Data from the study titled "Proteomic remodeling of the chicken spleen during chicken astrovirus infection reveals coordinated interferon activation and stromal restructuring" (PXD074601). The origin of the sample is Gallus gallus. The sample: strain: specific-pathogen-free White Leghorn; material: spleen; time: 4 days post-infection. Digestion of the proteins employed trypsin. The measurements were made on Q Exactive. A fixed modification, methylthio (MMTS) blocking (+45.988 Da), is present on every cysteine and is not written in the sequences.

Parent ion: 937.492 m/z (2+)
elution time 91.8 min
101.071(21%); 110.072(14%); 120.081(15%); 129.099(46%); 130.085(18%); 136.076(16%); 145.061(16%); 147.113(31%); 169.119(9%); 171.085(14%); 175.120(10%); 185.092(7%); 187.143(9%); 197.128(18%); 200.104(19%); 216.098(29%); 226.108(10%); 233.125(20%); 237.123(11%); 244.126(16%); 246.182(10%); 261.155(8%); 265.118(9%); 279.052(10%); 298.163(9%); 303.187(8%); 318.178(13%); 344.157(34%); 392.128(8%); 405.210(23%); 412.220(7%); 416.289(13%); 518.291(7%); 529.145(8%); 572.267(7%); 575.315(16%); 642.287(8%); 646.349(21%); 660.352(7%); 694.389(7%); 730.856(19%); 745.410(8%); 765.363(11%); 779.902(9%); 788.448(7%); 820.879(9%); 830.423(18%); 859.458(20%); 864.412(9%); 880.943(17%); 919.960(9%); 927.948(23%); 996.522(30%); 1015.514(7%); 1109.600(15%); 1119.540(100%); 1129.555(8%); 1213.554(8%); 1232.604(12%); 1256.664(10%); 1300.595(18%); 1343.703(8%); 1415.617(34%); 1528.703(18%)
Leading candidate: ITTTNSFLHNVAGLSGNK
How sure: 99%
Close rivals: none in contention
Formula: C81H132N24O27 | Explained intensity: 37% | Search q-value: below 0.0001 | From protein: DNA polymerase delta interacting protein 3 (POLDIP3, A0A8V0Y7E5) | Protein positions: 279-296 | Species: Gallus gallus | Observed mass: 1872.969 Da | Order taken from the database: T4-N5
Annotation: 147.11 y1+, 996.52 y10+, 405.21 y4+, 646.35 y7+, 859.46 y9+, 197.13 b2-H2O+, 130.09 y1-NH3+, 830.42 y16++, 880.94 y17++, 575.32 y6+, 244.13 y2-NH3+, 120.08 Imm-F, 1109.60 y11+, 110.07 Imm-H, 318.18 y3+, 765.36 b7+, 1256.66 y12+, 779.90 y15++, 187.14 a2+, 1343.70 y13+, 745.41 y8+, 1129.56 b10+, 261.16 y2+, 518.29 y5+, 1015.51 b9+
Likely also present: SGAQLDSCEFKEDGLVK [z=2] - 145.06 b2+, 216.10 b3+, 246.18 y2+, 344.16 b4+, 572.27 b6+, 660.35 y6+, 788.45 y7+, 1213.55 y10+, 1415.62 y12+, 1528.70 y13+